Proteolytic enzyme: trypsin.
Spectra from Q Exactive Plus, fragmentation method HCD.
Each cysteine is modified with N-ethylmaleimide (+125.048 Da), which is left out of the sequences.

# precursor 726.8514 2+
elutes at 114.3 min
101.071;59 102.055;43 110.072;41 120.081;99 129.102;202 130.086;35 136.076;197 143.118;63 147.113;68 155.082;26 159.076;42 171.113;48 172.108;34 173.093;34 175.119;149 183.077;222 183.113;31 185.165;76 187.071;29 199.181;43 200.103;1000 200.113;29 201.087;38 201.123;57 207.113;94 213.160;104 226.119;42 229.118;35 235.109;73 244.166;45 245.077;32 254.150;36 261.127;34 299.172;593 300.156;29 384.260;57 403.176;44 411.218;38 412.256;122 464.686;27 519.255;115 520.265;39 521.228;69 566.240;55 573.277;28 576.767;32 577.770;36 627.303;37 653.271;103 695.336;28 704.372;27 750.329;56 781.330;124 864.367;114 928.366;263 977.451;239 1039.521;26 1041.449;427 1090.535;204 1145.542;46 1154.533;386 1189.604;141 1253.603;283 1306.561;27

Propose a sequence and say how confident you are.
AQVIIM[Oxidation]QSYCR (near certain, 99%)

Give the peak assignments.
y1 175.119
y2 403.176
y3 566.240
y4 653.271
y5 781.330
y6 928.366
y6^2 464.686
y7 1041.449
y7^2 521.228
y8 1154.533
y8^2 577.770
y9 1253.603
y9^2 627.303
b2 200.103
b3 299.172
b4 412.256
y6-64 864.367
y7-64 977.451
y8-64 1090.535
y9-64 1189.604
b2-17 183.077
a2 172.108
a4 384.260
VI-28 internal 185.165
VI internal 213.160
IM[Oxidation] internal 261.127
immonium Q 101.071
immonium Y 136.076